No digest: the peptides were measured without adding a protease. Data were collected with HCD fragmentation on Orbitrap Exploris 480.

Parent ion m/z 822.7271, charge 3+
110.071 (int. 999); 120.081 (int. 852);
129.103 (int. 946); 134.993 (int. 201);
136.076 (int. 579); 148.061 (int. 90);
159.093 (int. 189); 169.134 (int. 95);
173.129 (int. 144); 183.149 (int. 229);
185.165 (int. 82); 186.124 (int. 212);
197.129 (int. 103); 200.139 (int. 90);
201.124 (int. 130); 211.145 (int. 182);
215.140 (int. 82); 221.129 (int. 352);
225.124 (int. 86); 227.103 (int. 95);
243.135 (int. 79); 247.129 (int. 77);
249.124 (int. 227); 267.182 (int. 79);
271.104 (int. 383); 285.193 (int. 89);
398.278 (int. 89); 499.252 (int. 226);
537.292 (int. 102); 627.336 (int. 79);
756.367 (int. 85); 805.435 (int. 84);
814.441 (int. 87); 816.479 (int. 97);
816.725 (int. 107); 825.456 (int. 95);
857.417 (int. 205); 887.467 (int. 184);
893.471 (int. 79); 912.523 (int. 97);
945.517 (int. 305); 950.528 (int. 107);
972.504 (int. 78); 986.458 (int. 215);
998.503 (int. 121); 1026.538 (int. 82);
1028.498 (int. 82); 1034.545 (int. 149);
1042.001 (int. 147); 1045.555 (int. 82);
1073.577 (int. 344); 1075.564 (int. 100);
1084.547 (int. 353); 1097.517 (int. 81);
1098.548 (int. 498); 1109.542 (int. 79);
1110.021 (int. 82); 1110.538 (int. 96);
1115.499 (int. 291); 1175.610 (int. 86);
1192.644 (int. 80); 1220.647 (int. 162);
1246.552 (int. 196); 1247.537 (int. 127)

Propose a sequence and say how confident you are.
{"TFILRGGAEQFMEETERSLHD": "very high"}

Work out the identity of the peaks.
110.071 imm. H, 120.081 imm. F, 1098.548 b19++, 271.104 y2, 221.129 a2, 1073.577 b10, 945.517 b9, 1115.499 y9, 249.124 b2, 986.458 y8, 857.417 y7, 1246.552 y10, 1220.647 b11, 1042.001 b18++, 173.129 SL-CO internal, 201.124 SL internal, 816.725 precursor-H2O+++, 537.292 b10++, 816.479 b8, 756.367 y6, 1109.542 y19++

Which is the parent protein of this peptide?
T-complex protein 1 subunit eta (CCT7, Q99832, Homo sapiens), residues 371 to 391.